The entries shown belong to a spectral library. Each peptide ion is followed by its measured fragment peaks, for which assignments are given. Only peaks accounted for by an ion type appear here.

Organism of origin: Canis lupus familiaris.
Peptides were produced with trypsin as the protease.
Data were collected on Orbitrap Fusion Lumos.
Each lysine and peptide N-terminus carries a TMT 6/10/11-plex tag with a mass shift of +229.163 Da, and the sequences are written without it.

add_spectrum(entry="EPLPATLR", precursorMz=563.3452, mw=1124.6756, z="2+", mz=[112.087, 158.092, 169.097, 175.119, 183.150, 211.144, 215.139, 230.170, 252.135, 270.145, 271.177, 288.204, 331.218, 359.213, 372.224, 379.235, 383.228, 456.267, 540.315, 541.355, 554.339, 557.341, 569.350, 593.364, 670.423, 709.447, 737.440, 750.452, 767.478, 810.494, 820.479, 838.488], intensity=[17, 62, 37, 377, 31, 53, 45, 477, 63, 91, 68, 47, 415, 542, 36, 19, 31, 110, 173, 81, 70, 176, 471, 26, 27, 62, 179, 57, 999, 36, 162, 171], assignment=["imm. R-NH3", "y1-NH3", "int. PA", "y1", "int. PL-CO", "int. PL", "int. TL", "cleaved tag", "int. PAT-H2O", "int. PAT", "y2-NH3", "y2", "a1", "b1", "y3-NH3", "int. PLPA", "int. LPAT", "b2", "y5-NH3", "a3", "precursor-H2O 2+", "y5", "b3", "int. PLPATL", "y6", "a5", "b5", "y7-NH3", "y7", "a6", "b6-H2O", "b6"])
Estimated confidence: near certain, 99%

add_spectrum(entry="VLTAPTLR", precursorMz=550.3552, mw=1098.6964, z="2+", mz=[158.092, 175.118, 181.097, 199.107, 230.170, 271.177, 288.203, 301.244, 329.239, 442.324, 469.278, 486.305, 525.361, 541.351, 543.370, 586.414, 596.398, 614.409, 658.389, 771.474, 794.500, 812.510], intensity=[200, 828, 94, 70, 962, 151, 99, 444, 541, 437, 305, 108, 94, 212, 405, 175, 185, 999, 367, 669, 108, 410], assignment=["y1-NH3", "y1", "int. PT-H2O", "int. PT", "cleaved tag", "y2-NH3", "y2", "a1", "b1", "b2", "y4-NH3", "y4", "b3-H2O", "precursor-H2O 2+", "b3", "a4", "b4-H2O", "b4", "y6", "y7", "b6-H2O", "b6"])
Estimated confidence: near certain, 99%